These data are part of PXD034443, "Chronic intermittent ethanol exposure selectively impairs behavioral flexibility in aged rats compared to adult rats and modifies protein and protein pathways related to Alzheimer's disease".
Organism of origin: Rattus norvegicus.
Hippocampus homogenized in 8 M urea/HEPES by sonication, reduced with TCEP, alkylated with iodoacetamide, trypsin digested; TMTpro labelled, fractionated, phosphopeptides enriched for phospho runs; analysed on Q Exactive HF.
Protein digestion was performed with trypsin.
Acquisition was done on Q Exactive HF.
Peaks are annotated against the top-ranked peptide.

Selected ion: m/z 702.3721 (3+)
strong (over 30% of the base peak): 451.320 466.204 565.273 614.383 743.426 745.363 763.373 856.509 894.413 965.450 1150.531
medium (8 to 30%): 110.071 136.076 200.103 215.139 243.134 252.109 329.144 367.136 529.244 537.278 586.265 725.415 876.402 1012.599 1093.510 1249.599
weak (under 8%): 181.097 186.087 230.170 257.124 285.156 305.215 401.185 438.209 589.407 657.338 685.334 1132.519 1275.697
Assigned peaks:
451.320,y1 +K(tmtpro)
614.383,y2 +Y
743.426,y3 +E
856.509,y4 +L
1012.599,y6 +GV
252.109,b2 +HN
367.136,b3 +D
466.204,b4 +V
565.273,b5 +V
763.373,b7 +PT
894.413,b8 +M
965.450,b9 +A
1093.510,b10 +Q
1150.531,b11 +G
1249.599,b12 +V
725.415,y3-H2O
745.363,b7-H2O
876.402,b8-H2O
1132.519,b11-H2O
438.209,a4
537.278,a5
186.087,internal-QG
200.103,internal-AQ
215.139,internal-LE-CO
243.134,internal-LE
257.124,internal-AQG
285.156,internal-QGV
329.144,internal-NDV
401.185,internal-PTMA
529.244,internal-PTMAQ
586.265,internal-PTMAQG
110.071,H immonium
136.076,Y immonium
305.215,intact tag
Proposed peptide: HNDVVPTMAQGVLEYK(tmtpro)
Posterior probability: 0.50
Other candidates: HNDVVPTMAQGVIEYK(tmtpro) [0.50]
Observed mass: 2104.094 Da